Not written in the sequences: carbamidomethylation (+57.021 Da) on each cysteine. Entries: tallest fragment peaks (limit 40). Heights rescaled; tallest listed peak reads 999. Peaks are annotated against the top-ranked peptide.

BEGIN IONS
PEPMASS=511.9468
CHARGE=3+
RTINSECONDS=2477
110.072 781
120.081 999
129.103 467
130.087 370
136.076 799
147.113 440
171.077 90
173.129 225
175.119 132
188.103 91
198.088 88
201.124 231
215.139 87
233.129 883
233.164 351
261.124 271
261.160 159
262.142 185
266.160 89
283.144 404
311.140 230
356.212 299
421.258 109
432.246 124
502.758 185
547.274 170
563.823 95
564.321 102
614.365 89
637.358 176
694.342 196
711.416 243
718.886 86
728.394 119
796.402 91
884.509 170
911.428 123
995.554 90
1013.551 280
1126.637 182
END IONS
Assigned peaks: H immonium at 110.072; F immonium at 120.081; y1-H2O at 129.103; y1-NH3 at 130.087; Y immonium at 136.076; y1 at 147.113; a2 at 233.129; internal FL-CO at 233.164; b2 at 261.124; internal FL at 261.160; y2-H2O at 266.160; internal YF-CO at 283.144; internal YF at 311.140; y9²⁺ at 563.823; y9²⁺ isotope at 564.321; y10²⁺ at 637.358; y11²⁺ at 718.886; y7 at 884.509; y8-H2O at 995.554; y8 at 1013.551; y9 at 1126.637
Possible peptides:
1. PYFLEAYRPLHK - 0.99
PTMs: none
Chemical formula: C75H108N18O17
Matched intensity: 72%
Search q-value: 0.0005
Precursor neutral mass: 1532.819 Da
Residues the ladder does not order: A6-H11

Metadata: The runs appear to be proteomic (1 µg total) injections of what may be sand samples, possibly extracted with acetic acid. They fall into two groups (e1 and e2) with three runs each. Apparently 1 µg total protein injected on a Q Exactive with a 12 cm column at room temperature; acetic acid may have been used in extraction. For digestion, trypsin was used. Spectra were acquired by HCD fragmentation.